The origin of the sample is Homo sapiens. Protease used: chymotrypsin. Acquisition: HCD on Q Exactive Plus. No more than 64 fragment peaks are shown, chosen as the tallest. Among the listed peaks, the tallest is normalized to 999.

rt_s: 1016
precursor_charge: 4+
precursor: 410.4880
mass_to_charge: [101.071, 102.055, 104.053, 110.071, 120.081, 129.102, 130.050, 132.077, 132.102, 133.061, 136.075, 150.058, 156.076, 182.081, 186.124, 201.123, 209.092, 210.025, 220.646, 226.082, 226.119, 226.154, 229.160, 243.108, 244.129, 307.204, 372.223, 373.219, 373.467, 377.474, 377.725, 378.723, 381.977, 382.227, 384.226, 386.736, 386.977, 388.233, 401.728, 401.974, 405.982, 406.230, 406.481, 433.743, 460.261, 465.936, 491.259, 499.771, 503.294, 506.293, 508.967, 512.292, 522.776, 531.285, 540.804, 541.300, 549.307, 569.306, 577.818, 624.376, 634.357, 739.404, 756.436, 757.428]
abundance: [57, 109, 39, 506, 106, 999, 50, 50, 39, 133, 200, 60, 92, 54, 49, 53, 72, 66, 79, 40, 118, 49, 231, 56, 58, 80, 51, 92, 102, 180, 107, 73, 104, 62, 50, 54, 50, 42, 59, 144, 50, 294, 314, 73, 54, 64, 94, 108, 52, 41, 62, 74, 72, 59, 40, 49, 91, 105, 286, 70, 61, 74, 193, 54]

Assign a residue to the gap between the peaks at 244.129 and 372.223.
Gap of 128.094 observed, consistent with residue mass 128.095 for lysine (K).

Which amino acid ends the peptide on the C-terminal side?
Asparagine, written N.

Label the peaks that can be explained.
101.071 (immonium Q) | 102.055 (immonium E) | 133.061 (y1) | 226.119 (b2-H2O) | 244.129 (b2) | 372.223 (b3) | 378.723 (y6^2) | 384.226 (IGVN internal) | 405.982 (prec-H2O^4) | 406.230 (prec-NH3^4) | 406.481 (prec-NH3^4+i) | 433.743 (b8-NH3^2) | 465.936 (y12^3) | 491.259 (y8-NH3^2) | 499.771 (y8^2) | 531.285 (y4) | 549.307 (y9^2) | 569.306 (y10-NH3^2) | 577.818 (y10^2) | 624.376 (b6-NH3) | 634.357 (y11^2) | 739.404 (y6-NH3) | 756.436 (y6)

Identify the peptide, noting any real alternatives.
* DKKIGVNQPKRIEN (high)

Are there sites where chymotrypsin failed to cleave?
Missed sites: 0.

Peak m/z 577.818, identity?
The peak at m/z 577.818 is assigned to y10^2, which represents the last 10 residues (GVNQPKRIEN), charge 2+.

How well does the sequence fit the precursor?
The deviation from the calculated m/z of 410.4876 is +1.0 ppm.

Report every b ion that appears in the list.
b2 and b3.